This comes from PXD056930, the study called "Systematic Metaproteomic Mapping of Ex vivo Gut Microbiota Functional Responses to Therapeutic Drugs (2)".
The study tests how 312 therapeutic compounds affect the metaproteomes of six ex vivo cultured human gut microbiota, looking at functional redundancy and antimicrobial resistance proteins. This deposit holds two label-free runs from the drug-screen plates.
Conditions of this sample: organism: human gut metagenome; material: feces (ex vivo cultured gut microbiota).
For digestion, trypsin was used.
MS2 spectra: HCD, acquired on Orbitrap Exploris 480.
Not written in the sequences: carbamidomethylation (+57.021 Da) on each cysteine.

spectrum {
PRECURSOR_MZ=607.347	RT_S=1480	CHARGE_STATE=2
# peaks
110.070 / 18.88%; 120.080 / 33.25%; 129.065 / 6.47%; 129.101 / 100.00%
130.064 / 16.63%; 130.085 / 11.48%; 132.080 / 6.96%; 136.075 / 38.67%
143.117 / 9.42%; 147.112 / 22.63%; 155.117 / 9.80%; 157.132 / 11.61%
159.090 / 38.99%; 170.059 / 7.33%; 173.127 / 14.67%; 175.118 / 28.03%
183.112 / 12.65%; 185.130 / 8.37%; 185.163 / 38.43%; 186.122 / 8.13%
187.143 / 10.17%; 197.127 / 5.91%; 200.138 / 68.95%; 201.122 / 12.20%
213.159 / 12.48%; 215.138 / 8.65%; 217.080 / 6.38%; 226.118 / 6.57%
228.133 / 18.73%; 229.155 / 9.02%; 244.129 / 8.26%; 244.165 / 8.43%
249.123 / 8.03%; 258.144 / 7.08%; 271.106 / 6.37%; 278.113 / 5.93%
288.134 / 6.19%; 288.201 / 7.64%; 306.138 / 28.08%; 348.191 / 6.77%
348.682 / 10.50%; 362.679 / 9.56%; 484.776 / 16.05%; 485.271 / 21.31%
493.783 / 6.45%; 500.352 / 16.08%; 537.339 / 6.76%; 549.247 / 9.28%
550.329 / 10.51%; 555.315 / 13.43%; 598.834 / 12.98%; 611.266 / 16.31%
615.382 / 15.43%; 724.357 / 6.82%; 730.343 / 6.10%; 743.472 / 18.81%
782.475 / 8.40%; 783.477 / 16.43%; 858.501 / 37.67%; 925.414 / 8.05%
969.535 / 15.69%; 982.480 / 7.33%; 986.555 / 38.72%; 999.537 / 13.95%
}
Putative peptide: NLQDKDLVLR, 99%
Formula: C52H92N16O17 | Share of listed intensity explained: 31% | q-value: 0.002 | Order taken from the database: N1-L2, L7-V8
Fragment assignments:
175.12	y_1
288.20	y_2
500.35	y_4
615.38	y_5
743.47	y_6
858.50	y_7
986.56	y_8
493.78	y_8²⁺
228.13	b_2
969.54	y_8-NH3
484.78	y_8-H2O²⁺
485.27	y_8-NH3²⁺
200.14	a_2
598.83	parent-NH3²⁺